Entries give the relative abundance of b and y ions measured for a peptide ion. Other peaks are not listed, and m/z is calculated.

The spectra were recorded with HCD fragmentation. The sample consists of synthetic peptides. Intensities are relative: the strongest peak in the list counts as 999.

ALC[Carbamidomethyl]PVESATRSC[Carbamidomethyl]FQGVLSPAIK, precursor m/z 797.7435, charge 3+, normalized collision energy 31
* 1024.036 999 y19++
* 925.975 280 y17++
* 345.159 220 b3+
* 428.287 220 y4+
* 861.454 210 y16++
* 975.509 140 y18++
* 1104.051 140 y20++
* 185.128 120 b2+
* 147.113 90 y1+
* 515.319 70 y5+
* 628.403 70 y6+
* 784.493 70 y8+
* 782.419 60 y14++
* 260.197 40 y2+
* 817.938 40 y15++
* 541.280 20 b5+
* 1306.682 20 y12+
* 731.895 10 y13++

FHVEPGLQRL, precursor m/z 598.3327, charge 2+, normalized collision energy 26
* 911.531 999 y8+
* 285.135 849 b2+
* 683.420 719 y6+
* 812.462 539 y7+
* 524.799 390 y9++
* 384.203 370 b3+
* 513.246 330 b4+
* 532.785 30 b9++
* 288.203 20 y2+
* 586.367 20 y5+
* 780.404 20 b7+
* 416.262 10 y3+
* 908.462 10 b8+
* 1048.590 10 y9+

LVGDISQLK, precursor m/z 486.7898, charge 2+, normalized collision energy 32
* 760.420 999 y7+
* 147.113 409 y1+
* 260.197 301 y2+
* 213.160 217 b2+
* 588.372 193 y5+
* 859.488 180 y8+
* 475.287 156 y4+
* 703.398 60 y6+
* 270.181 36 b3+
* 385.208 36 b4+
* 388.255 36 y3+

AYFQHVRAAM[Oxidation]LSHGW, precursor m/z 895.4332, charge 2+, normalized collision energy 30
* 399.178 999 y3+
* 793.388 571 b14++
* 486.210 476 y4+
* 746.362 428 b6+
* 764.878 428 b13++
* 1044.537 428 b9+
* 1391.689 428 b12+
* 696.348 380 b12++
* 596.290 285 b10++
* 647.294 285 b5+
* 1304.657 285 b11+
* 235.108 238 b2+
* 652.832 238 b11++
* 778.383 238 y13++
* 599.294 190 y5+
* 902.463 143 b7+
* 1191.573 143 b10+
* 262.119 95 y2+
* 382.176 95 b3+
* 640.819 95 y11++
* 704.849 95 y12++
* 973.500 95 b8+
* 1143.573 95 y10+
* 1280.632 95 y11+
* 522.772 48 b9++
* 859.915 48 y14++
* 888.403 48 y8+